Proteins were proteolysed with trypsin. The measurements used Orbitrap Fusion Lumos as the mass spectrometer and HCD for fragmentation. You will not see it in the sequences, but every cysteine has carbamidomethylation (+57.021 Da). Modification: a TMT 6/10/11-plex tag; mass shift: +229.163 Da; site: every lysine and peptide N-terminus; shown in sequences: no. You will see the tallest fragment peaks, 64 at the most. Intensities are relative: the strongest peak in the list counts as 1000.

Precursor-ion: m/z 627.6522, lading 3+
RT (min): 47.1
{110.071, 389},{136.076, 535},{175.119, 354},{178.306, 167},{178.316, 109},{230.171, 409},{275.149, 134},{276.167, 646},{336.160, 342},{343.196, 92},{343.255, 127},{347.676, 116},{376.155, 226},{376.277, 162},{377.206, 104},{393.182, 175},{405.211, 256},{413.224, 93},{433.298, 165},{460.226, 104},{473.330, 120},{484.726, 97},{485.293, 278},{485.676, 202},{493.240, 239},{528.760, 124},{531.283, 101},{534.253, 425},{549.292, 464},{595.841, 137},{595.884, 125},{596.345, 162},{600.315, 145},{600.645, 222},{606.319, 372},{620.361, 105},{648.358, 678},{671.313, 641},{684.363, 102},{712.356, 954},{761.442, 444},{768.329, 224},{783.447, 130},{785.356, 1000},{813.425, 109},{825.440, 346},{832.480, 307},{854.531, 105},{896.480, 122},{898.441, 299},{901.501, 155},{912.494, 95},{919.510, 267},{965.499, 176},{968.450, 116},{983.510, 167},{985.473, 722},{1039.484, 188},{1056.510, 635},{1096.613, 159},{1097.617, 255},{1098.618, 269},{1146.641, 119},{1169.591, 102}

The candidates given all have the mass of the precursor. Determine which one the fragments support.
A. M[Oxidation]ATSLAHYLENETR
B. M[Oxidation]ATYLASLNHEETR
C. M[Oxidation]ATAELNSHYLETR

Option B. Count of matched b and y ions: 5 for A, 20 for B and 5 for C.

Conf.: 99%
Fragment ions:
110.071  Imm-H
136.076  Imm-Y
175.119  y1+
230.171  whole tag
276.167  y2+
336.160  y5++
377.206  b1+
393.182  y6++
405.211  y3+
484.726  y8-NH3++
485.293  b3-CH4SO+
493.240  y8++
528.760  y9++
531.283  b3-H2O+
534.253  y4+
549.292  b3+
606.319  prec-CH4SO+++
648.358  b4-CH4SO+
671.313  y5+
684.363  a4+
712.356  b4+
761.442  b5-CH4SO+
768.329  y6-NH3+
785.356  y6+
825.440  b5+
832.480  b6-CH4SO+
896.480  b6+
898.441  y7+
919.510  b7-CH4SO+
965.499  b7-H2O+
968.450  y8-NH3+
983.510  b7+
985.473  y8+
1039.484  y9-NH3+
1056.510  y9+
1146.641  b9-CH4SO+
1169.591  y10+